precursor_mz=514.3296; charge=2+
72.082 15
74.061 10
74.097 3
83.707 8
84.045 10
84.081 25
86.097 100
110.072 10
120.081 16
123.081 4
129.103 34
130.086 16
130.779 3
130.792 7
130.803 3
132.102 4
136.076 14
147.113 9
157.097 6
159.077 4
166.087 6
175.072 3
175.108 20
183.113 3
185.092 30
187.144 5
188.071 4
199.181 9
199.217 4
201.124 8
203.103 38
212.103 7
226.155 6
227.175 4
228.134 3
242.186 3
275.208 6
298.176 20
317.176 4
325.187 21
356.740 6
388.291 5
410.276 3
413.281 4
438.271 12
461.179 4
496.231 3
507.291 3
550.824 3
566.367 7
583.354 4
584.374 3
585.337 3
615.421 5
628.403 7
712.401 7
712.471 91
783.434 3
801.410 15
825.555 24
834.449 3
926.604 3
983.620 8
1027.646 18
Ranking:
* TTLPNILKK (0.99)
Modified residues: none; Chemical formula: C47H86N12O13; Theoretical neutral mass: 1026.6437 Da; Precursor mass error: +0.9 ppm; Share of listed intensity explained: 71%; Backbone bonds with an ion: 7 of 8; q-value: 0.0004; Source protein: Phospholipase B1, membrane-associated (PLB1, Q6P1J6); Protein positions: 1139-1147; Protein's organism: Homo sapiens; Order not shown by the fragments: N5-I6
What each peak is: a1 74.061; imm(K-NH3) 84.081; imm(L/I) 86.097; y1-H2O 129.103; y1-NH3 130.086; y1 147.113; a2 175.108; b2-H2O 185.092; internal IL-CO 199.181; b2 203.103; internal PN 212.103; internal IL 227.175; internal NI 228.134; internal LK 242.186; y2 275.208; b3-H2O 298.176; internal LPN 325.187; y6(2+) 356.740; y3 388.291; y7(2+) 413.281; internal LPNI 438.271; internal PNILK 566.367; y5 615.421; y6 712.471; y7 825.555; y8 926.604; p 1027.646

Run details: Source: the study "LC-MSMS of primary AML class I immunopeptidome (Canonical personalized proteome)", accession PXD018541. Biological source: Homo sapiens. Conditions of this sample: material: leukemic blasts; clinical group: acute myeloid leukemia; extract: MHC class I peptides. The peptides went into the measurement without being digested by a protease. Tandem mass spectra were obtained on Q Exactive HF.